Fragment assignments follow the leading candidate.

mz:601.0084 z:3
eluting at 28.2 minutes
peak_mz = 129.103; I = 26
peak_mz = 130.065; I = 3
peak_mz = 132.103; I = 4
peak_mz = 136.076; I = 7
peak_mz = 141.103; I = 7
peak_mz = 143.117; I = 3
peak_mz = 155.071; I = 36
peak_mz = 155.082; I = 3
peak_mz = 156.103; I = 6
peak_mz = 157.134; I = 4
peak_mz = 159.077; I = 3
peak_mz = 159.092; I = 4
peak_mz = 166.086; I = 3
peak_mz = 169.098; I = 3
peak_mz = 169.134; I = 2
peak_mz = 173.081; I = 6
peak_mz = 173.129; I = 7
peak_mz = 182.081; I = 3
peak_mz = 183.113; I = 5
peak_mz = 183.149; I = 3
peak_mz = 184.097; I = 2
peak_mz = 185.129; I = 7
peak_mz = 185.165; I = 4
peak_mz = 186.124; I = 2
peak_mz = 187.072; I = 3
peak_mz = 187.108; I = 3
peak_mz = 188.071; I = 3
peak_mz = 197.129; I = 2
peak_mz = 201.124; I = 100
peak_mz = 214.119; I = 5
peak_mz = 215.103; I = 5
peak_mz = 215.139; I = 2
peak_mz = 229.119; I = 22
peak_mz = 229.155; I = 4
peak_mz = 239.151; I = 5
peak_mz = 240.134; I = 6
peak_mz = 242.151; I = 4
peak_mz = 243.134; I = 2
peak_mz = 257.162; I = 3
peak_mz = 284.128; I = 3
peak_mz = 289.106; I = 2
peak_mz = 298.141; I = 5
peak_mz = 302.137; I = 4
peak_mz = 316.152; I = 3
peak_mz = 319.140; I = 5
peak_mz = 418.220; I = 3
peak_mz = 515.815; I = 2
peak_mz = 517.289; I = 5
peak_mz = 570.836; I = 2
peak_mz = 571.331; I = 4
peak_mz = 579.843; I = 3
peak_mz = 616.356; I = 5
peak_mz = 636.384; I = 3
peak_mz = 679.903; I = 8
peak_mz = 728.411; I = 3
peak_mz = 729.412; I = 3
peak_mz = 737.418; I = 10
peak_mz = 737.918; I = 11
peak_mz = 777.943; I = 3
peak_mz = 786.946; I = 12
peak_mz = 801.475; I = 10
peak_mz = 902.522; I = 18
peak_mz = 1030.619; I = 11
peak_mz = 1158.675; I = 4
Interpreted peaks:
ion	m/z
int TG	159.077
immonium W	159.092
int GK	186.124
int VD-28	187.108
a2	201.124
int VD	215.103
b2	229.119
int LQ	242.151
int QK	257.162
int DSL-18	298.141
int VDS	302.137
int DSL	316.152
y3	418.220
y9^2	515.815
y4	517.289
y10-18^2	570.836
y10-17^2	571.331
y10^2	579.843
y5	616.356
y11^2	636.384
y12^2	679.903
y13-18^2	728.411
y13^2	737.418
y13^2 M+1	737.918
y14-18^2	777.943
y14^2	786.946
y7	801.475
y8	902.522
y9	1030.619
y10	1158.675
Call: DIVDSLQKTGKVVRGW
P(correct): 0.99
Calculated mass: 1799.9894 Da; Share of listed intensity explained: 59%; Protein: Putative periplasmic serine endoprotease DegP-like (htrA, A0A0K2GGK4); Taxon: Nitrospira moscoviensis

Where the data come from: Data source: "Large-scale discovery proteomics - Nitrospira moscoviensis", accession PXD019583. Sample from Nitrospira moscoviensis. Experimental condition: strain: M-1; genome: NZ_CP011801.1; material: cells; medium: NOB mineral salts medium with nitrite; setting: membrane bioreactor, steady state; extract: membrane protein fraction (DDM solubilised). The protease used was chymotrypsin. MS instrument: Q Exactive.